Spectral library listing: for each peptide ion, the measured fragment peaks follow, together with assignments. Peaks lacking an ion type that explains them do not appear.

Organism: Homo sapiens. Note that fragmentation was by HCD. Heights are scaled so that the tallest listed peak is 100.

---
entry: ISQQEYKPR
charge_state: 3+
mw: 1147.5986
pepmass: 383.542
mz: [136.077, 173.129, 175.120, 216.099, 240.098, 258.110, 272.173, 400.271, 402.210, 465.747, 466.241, 518.268, 563.331, 692.376, 803.405, 820.432]
intensity: [60, 18, 21, 56, 18, 10, 100, 13, 12, 60, 38, 85, 79, 51, 17, 77]
ion: ["immonium Y", "a2", "y1", "internal-SQ", "internal-QE-18", "internal-QE", "y2", "y3", "y6-17^2", "y7-18^2", "y7-17^2", "y8^2", "y4", "y5", "y6-17", "y6"]
Probability: 99%

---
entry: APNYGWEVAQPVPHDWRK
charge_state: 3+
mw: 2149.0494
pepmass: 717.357
mz: [136.076, 141.102, 159.092, 169.097, 169.133, 171.113, 197.128, 200.103, 212.103, 235.118, 244.107, 250.118, 278.112, 283.139, 299.170, 350.145, 371.193, 373.151, 375.166, 418.208, 419.719, 432.186, 446.202, 489.292, 503.225, 517.779, 604.321, 617.329, 661.311, 666.861, 689.302, 693.673, 731.384, 741.379, 747.311, 818.342, 824.416, 838.429, 852.931, 900.383, 917.413, 934.464, 937.494, 971.426, 988.451, 991.479, 1034.552, 1099.492, 1116.509, 1233.646]
intensity: [6, 10, 4, 7, 15, 5, 4, 10, 11, 5, 5, 6, 4, 9, 4, 4, 6, 6, 9, 11, 35, 4, 7, 31, 4, 9, 8, 4, 4, 4, 7, 9, 7, 7, 4, 12, 6, 100, 17, 4, 15, 7, 5, 5, 10, 8, 54, 6, 18, 6]
ion: ["immonium Y", "a2", "immonium W", "b2", "internal-PV-28", "internal-VA", "internal-PV", "internal-AQ", "internal-PN", "internal-PH", "internal-GW", "internal-NY-28", "internal-NY", "b3", "internal-VAQ", "internal-PHD", "y5^2", "internal-GWE", "internal-PNY", "a4", "y6^2", "internal-PNYG", "b4", "y3", "b5", "y8^2", "y4", "y10^2", "a6", "y11^2", "b6", "y17^3", "y12^2", "y5", "internal-PNYGWE", "b7", "y13^2", "y6", "y14^2", "b8-17", "b8", "y15^2", "y7", "b9-17", "b9", "y16^2", "y8", "b10-17", "b10", "y10"]
Probability: 98%

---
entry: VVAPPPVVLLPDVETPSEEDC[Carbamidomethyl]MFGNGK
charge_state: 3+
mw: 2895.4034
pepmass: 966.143
mz: [199.142, 204.132, 213.085, 270.178, 312.153, 318.174, 375.195, 391.231, 393.246, 441.193, 490.298, 506.330, 522.263, 542.239, 558.203, 561.331, 603.383, 619.409, 653.302, 660.399, 685.765, 736.287, 759.471, 813.335, 872.554, 928.357, 985.637, 1057.404, 1186.446, 1273.473, 1352.519, 1353.506, 1370.522, 1471.567]
intensity: [26, 6, 35, 5, 31, 11, 34, 36, 16, 29, 49, 6, 23, 13, 13, 5, 33, 5, 12, 11, 26, 6, 23, 20, 15, 13, 24, 25, 6, 17, 13, 17, 100, 18]
ion: ["b2", "y2", "internal-PD", "b3", "internal-PDV", "y3", "y4", "internal-PPPV", "internal-PPVV", "internal-PDVE", "internal-PPPVV", "internal-PPVVL", "y5", "internal-PDVET", "internal-PSEED", "b6", "internal-PPPVVL", "internal-PPVVLL", "y6", "b7", "y12^2", "y13^2", "b8", "y7", "b9", "y8", "b10", "y9", "y10", "y11", "y12-18", "y12-17", "y12", "y13"]
Probability: 99%

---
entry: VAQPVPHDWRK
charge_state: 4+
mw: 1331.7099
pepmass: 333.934
mz: [110.071, 129.102, 143.118, 159.091, 169.133, 171.113, 197.128, 200.103, 207.124, 235.118, 245.150, 253.092, 299.171, 350.145, 362.191, 368.229, 371.192, 396.223, 410.713, 419.719, 469.254, 489.293, 517.780, 573.298, 587.299, 604.320, 741.377, 838.432]
intensity: [14, 5, 15, 3, 31, 11, 8, 11, 6, 29, 7, 7, 16, 12, 3, 17, 50, 6, 8, 100, 3, 37, 3, 6, 3, 36, 15, 22]
ion: ["immonium H", "y1-18", "a2", "immonium W", "internal-PV-28", "b2", "internal-PV", "internal-AQ", "internal-PH-28", "internal-PH", "y3^2", "internal-HD", "b3", "internal-PHD", "y5-18^2", "a4", "y5^2", "b4", "y6-18^2", "y6^2", "y7^2", "y3", "y8^2", "y9-17^2", "y4-17", "y4", "y5", "y6"]
Probability: 99%

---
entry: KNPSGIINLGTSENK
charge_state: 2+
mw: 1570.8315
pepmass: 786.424
mz: [129.103, 147.113, 225.136, 226.119, 228.135, 243.147, 261.157, 355.199, 390.199, 468.282, 477.232, 597.337, 635.308, 665.356, 710.423, 722.375, 722.877, 748.381, 777.423, 777.914, 824.471, 862.432, 937.562, 975.519, 1145.626, 1232.648, 1233.654, 1311.687, 1312.681, 1329.706, 1443.750]
intensity: [73, 3, 4, 28, 3, 29, 16, 5, 3, 3, 9, 4, 17, 34, 5, 12, 13, 13, 11, 20, 3, 27, 3, 28, 14, 4, 5, 11, 16, 100, 13]
ion: ["y1-18", "y1", "b2-18", "b2-17", "internal-IN", "b2", "y2", "internal-PSGI", "y3", "internal-PSGII", "y4", "b6", "y6", "y13^2", "b7", "y14^2", "y14^2 M+1", "y7", "p-18^2", "p-17^2", "b8", "y8", "b9", "y9", "y11", "y12", "y12 M+1", "b13", "y13-17", "y13", "y14"]
Probability: 99%